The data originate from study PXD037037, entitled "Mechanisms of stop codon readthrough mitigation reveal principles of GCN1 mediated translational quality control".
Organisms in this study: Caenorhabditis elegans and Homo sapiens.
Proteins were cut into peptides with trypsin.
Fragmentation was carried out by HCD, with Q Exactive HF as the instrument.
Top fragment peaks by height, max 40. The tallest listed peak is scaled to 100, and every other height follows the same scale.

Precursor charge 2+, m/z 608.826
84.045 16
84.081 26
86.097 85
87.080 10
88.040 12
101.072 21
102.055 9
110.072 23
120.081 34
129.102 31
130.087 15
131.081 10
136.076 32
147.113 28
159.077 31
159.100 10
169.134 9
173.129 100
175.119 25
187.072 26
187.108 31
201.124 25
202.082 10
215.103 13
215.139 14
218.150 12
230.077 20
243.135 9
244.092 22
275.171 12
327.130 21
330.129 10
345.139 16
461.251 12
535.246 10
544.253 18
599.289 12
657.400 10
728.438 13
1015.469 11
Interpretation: DVDAIVSGEIAK - 90%
Formula: C52H89N13O20
Cleavages seen: 4 of 11
Taxon: Caenorhabditis elegans
Observed mass: 1215.637 Da
Fragment ions: y1 (147.113), y2 (218.150), b2 (215.103), b3 (330.129), y1-H2O (129.102), y1-NH3 (130.087), y2-NH3 (201.124), a1 (88.040), a2 (187.108), E-H2O immonium (84.045), K-NH3 immonium (84.081), L/I immonium (86.097), E immonium (102.055)